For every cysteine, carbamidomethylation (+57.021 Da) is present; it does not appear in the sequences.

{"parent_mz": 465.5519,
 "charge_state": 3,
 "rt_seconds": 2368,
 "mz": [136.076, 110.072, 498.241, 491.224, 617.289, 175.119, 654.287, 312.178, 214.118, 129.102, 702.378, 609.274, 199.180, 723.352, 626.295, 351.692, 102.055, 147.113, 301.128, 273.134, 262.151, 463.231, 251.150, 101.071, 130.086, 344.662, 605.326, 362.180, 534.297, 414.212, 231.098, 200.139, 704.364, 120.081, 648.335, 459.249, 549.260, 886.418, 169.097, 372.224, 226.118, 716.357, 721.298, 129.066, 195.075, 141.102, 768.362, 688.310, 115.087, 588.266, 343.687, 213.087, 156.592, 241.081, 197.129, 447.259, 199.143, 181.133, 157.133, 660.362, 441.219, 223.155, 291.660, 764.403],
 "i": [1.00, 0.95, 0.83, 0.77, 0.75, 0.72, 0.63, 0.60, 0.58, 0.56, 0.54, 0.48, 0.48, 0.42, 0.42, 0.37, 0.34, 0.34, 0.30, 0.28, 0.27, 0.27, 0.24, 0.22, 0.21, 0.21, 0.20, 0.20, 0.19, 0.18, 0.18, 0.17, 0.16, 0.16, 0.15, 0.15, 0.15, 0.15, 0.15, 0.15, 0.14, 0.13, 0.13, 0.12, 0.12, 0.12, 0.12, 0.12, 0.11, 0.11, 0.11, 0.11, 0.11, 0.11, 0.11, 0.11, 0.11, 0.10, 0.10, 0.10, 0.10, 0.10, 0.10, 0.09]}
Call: EELHYPQGEHR (prob. 99%)
Modifications: none
Theoretical neutral mass: 1393.6375 Da
Mass error: -2.6 ppm
Intensity explained: 53%
Bond coverage: 7 of 10
Species: Mus musculus
Neutral mass: 1393.634 Da
Residues the ladder does not order: E1-H4
Marked peaks: {"101.071": "imm(Q)", "102.055": "a1+", "110.072": "imm(H)", "136.076": "imm(Y)", "156.592": "y2++", "175.119": "y1+", "223.155": "internal LH-CO", "226.118": "internal PQ", "231.098": "a2+", "241.081": "b2-H2O+", "251.150": "internal LH", "273.134": "internal HY-CO", "301.128": "internal HY", "312.178": "y2+", "362.180": "y6++", "414.212": "internal LHY", "441.219": "y3+", "491.224": "b4-H2O+", "498.241": "y4+", "609.274": "y5-NH3+", "626.295": "y5+", "654.287": "b5-H2O+", "723.352": "y6+", "886.418": "y7+"}

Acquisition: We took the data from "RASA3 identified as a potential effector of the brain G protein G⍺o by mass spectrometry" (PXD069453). Taxon: Mus musculus. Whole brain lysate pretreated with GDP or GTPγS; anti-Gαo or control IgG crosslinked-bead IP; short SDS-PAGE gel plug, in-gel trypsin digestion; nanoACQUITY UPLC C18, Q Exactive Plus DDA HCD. Recorded for this sample: material: whole brain lysate immunoprecipitate; treatment: anti-Gαo IP, GDP; dose: 100 µM nucleotide; extract: gel plug in-gel tryptic digest. The protease used was trypsin. Instrument | Q Exactive Plus.